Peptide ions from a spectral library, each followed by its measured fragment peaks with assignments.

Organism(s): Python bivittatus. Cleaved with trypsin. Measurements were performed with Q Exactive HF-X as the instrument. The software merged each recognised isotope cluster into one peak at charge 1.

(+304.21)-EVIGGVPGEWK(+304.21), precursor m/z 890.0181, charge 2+
230.17[10]
232.18[2]
233.18[4]
284.12[2] (int(PGE))
305.21[6] (intact tag)
388.29[2]
406.26[4] (a1)
434.26[31] (b1)
451.32[18] (y1)
470.20[2] (int(PGEW))
505.33[5] (a2)
533.33[28] (b2)
616.31[2]
618.41[3] (a3)
637.40[19] (y2)
646.41[22] (b3)
688.34[1]
691.35[3]
703.43[8] (b4)
759.38[2]
760.38[6]
760.45[32] (b5)
763.39[3]
764.39[3]
765.40[7]
766.44[3] (y3)
823.46[4] (y4)
831.53[18] (a6)
858.52[1]
859.52[48] (b6)
902.51[3] (y5-H2O)
919.51[2]
920.52[100] (y5)
1013.60[2] (b8)
1019.59[4] (y6)
1076.61[4] (y7)
1133.63[18] (y8)
1142.64[7] (b9)
1246.71[8] (y9)
1328.71[3] (b10)
1345.78[4] (y10)
1474.82[2]
1546.86[2]
1549.87[2]
1600.87[1]
1605.89[2]
1617.89[19]
1622.91[39]
1761.02[3]
1779.03[66] (prec)
Confidence in the match: 99%

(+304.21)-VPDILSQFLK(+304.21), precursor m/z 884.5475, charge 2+
110.07[9]
120.08[3] (imm. F)
175.12[1]
212.10[2]
213.09[4] (int(PD))
230.17[11]
232.18[2]
233.18[5]
248.19[2]
304.23[3]
305.21[23] (intact tag)
323.22[2]
326.17[8] (int(PDI))
363.17[1] (int(SQF))
376.29[42] (a1)
388.29[3]
403.28[3]
404.28[100] (b1)
439.25[3] (int(PDIL))
451.32[31] (y1)
526.29[2] (int(PDILS))
564.40[16] (y2)
604.36[7]
616.36[19] (b3)
654.34[2] (int(PDILSQ))
701.45[1] (a4)
711.47[17] (y3)
729.45[11] (b4)
741.42[6]
773.42[2]
801.41[4]
822.50[2] (y4-NH3)
839.53[8] (y4)
842.53[10] (b5)
855.46[7]
911.55[2] (b6-H2O)
914.50[2]
926.56[20] (y5)
929.56[3] (b6)
997.61[1]
1039.65[9] (y6)
1057.62[5] (b7)
1060.60[1]
1083.57[8]
1132.64[2]
1135.64[3]
1152.73[10] (y7)
1176.69[1] (a8)
1204.68[11] (b8)
1209.69[10]
1267.75[1] (y8)
1317.77[6] (b9)
1346.80[3] (y9-H2O)
1348.77[2]
1364.81[58] (y9)
1463.88[2]
1535.91[2]
1538.92[3]
1593.95[3]
1606.95[20]
1611.97[38]
1750.07[2]
1768.09[53] (prec)
1815.10[2]
Confidence in the match: 99%

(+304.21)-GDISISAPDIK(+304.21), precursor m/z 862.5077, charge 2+
110.07[3]
120.08[2]
136.08[2]
175.12[3]
179.17[3]
213.09[3] (int(PD))
230.17[19]
232.18[2]
233.18[11]
305.21[12] (intact tag)
323.22[5]
362.24[5] (b1)
388.29[5]
451.32[38] (y1)
477.26[29] (b2)
507.27[4]
538.35[2]
562.35[3] (a3)
564.40[37] (y2)
590.35[14] (b3)
615.35[2]
616.35[3]
618.36[2]
620.36[2]
621.37[4]
625.38[2]
649.39[3] (a4)
659.37[5] (b4-H2O)
677.38[29] (b4)
679.43[2] (y3)
734.40[2]
762.47[7] (a5)
772.45[8] (b5-H2O)
776.48[66] (y4)
779.43[2]
788.45[2]
790.47[20] (b5)
830.49[2] (y5-NH3)
830.98[2]
847.53[12] (y5)
849.50[2] (a6)
859.48[11] (b6-H2O)
877.49[22] (b6)
903.51[3]
920.54[5] (a7)
930.52[18] (b7-H2O)
934.55[24] (y6)
948.53[28] (b7)
1047.64[6] (y7)
1134.67[6] (y8)
1160.61[21] (b9)
1247.75[6] (y9)
1273.69[7] (b10)
1419.80[2]
1491.83[2]
1494.85[2]
1503.84[2]
1545.85[3]
1549.86[5]
1562.87[32]
1563.74[2]
1567.89[47]
1706.00[6]
1724.01[100] (prec)
Confidence in the match: 99%

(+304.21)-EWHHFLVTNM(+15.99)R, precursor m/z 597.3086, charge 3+
110.07[100] (imm. H)
112.09[2] (imm. R-NH3)
120.08[3] (imm. F)
138.07[1]
158.09[2] (y1-NH3)
159.09[2] (imm. W)
175.12[6] (y1)
212.12[1]
222.10[3]
230.17[1]
233.17[1] (int(FL-CO))
233.18[1]
241.13[2]
247.13[1] (int(HH-CO))
257.14[11] (int(HF-CO))
258.10[1]
261.16[2] (int(FL))
275.13[2] (int(HH))
285.13[11] (int(HF))
296.15[2] (int(WH-CO))
305.21[2] (intact tag)
324.15[3] (int(WH))
355.17[2]
372.20[1] (y3-CH4SO)
379.20[8] (b3²⁺)
398.22[2] (int(HFL))
406.26[3] (a1)
434.26[23] (b1)
451.28[2]
451.32[1]
456.22[2]
473.25[7] (y4-CH4SO)
537.25[2] (y4)
572.32[16] (y5-CH4SO)
576.35[1]
592.34[7] (a2)
620.34[21] (b2)
628.34[2]
636.31[5] (y5)
685.40[39] (y6-CH4SO)
712.37[2]
729.40[37] (a3)
749.40[10] (y6)
757.40[48] (b3)
805.45[2]
815.44[2]
832.47[59] (y7-CH4SO)
850.46[2]
866.46[13] (a4)
894.45[19] (b4)
896.47[10] (y7)
969.53[29] (y8-CH4SO)
1013.53[6] (a5)
1033.53[5] (y8)
1041.52[10] (b5)
1106.59[6] (y9-CH4SO)
1126.61[1] (a6)
1154.60[5] (b6)
1253.67[2] (b7)
1292.67[2] (y10-CH4SO)
1336.71[2] (b8-H2O)
1565.78[5]
1570.79[3]
1725.91[7]
Confidence in the match: 99%